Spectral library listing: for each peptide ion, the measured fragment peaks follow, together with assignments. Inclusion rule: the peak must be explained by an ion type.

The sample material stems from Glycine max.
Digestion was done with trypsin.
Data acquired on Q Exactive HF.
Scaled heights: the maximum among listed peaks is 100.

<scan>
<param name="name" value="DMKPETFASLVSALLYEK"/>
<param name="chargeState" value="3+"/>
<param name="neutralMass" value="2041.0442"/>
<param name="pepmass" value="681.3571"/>
<mz>147.112 159.076 173.128 199.180 201.123 219.079 227.103 227.175 249.160 254.150 258.144 272.160 276.155 277.154 310.138 328.151 371.228 375.169 385.245 439.219 456.243 475.219 495.220 546.255 552.306 665.387 684.302 702.311 736.419 823.456 849.382 920.409 922.529 989.440 1007.452 1120.524</mz>
<abundance>21 7 19 18 10 19 6 9 7 7 24 46 25 7 8 6 7 9 23 59 6 7 6 18 32 27 21 29 37 100 21 17 49 46 20 18</abundance>
<annotation>"y1" "AS internal" "SL-CO internal" "LL-CO internal" "SL internal" "a2" "PE internal" "LL internal" "LY-CO internal" "ASL-H2O internal" "y2-H2O" "ASL internal" "y2" "LY internal" "PET-H2O internal" "PET internal" "ASLV internal" "b3" "SALL internal" "y3" "KPET internal" "PETF internal" "b9-H2O 2+" "PETFA internal" "y4" "y5" "b6-H2O" "b6" "y6" "y7" "b7" "b8" "y8" "b9-H2O" "b9" "b10"</annotation>
</scan>
Est. probability: 99%